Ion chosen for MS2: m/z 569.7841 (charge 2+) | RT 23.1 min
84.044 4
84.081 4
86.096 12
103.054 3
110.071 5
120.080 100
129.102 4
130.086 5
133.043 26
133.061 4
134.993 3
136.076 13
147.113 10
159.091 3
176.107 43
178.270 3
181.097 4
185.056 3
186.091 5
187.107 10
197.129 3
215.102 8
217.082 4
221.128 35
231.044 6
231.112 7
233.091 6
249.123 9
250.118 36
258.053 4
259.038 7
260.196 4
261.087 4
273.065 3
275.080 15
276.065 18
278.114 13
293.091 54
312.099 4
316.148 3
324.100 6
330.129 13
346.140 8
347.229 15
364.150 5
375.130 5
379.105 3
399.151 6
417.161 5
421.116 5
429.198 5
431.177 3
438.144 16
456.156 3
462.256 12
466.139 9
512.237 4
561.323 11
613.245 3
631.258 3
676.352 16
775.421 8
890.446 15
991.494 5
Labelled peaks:
84.08,imm. K-17
86.10,imm. L/I
120.08,imm. F
129.10,y1-18
130.09,y1-17
147.11,y1
187.11,internal DV-28
215.10,internal DV
217.08,internal TD
221.13,a2
231.11,b2-18
249.12,b2
260.20,y2
316.15,internal TDV
330.13,internal DVD
346.14,b3-18
347.23,y3
364.15,b3
417.16,internal DVDS
429.20,internal DVDV
431.18,internal TDVD
462.26,y4
561.32,y5
676.35,y6
775.42,y7
890.45,y8
991.49,y9
First choice: FTDVDVDSIK (almost certain)
Modified residues: none; Bonds covered: 9 of 9; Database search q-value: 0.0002; Source protein: Fibronectin (FN1, P02751); Position in protein: 1731-1740; Species: Homo sapiens; Order not fixed by the main ion series: none

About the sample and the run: This one is from Homo sapiens. Sample conditions: material: conditioned medium; strain: follower subpopulation. Enzyme used for proteolysis: trypsin. Instrument: Thermo Orbitrap Fusion Lumos Tribrid; fragmentation: HCD.